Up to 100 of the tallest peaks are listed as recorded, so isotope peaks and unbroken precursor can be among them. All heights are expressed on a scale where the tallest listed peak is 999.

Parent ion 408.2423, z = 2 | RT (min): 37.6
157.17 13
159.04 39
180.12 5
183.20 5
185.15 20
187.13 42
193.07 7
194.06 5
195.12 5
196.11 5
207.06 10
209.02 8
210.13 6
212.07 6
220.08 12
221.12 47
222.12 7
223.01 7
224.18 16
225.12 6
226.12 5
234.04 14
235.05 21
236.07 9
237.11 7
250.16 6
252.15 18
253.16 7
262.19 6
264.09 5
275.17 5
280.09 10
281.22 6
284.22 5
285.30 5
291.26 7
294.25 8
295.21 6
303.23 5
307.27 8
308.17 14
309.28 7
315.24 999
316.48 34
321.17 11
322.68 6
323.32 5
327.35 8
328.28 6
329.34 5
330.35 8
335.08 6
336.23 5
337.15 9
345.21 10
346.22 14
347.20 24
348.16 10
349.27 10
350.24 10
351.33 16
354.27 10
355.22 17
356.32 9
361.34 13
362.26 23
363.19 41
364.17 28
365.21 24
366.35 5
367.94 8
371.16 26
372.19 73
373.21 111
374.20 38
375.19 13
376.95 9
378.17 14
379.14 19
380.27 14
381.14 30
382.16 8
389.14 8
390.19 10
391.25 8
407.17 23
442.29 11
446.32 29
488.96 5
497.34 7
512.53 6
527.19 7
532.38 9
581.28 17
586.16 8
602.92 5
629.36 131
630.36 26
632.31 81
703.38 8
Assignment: no peptide assigned

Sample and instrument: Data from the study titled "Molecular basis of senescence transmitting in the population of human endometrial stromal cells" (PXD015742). The specimen is from Homo sapiens. Recorded for this sample: strain: endometrial stromal cells from menstrual blood; material: conditioned medium (secretome); treatment: sublethal H2O2 oxidative stress (senescent); time: 7 days after oxidative stress; medium: serum-free DMEM/F12, 16 h conditioning. Protease for the digest: trypsin. Which instrument? LTQ Orbitrap Velos. The fragment scans are low resolution (about ±0.5 m/z).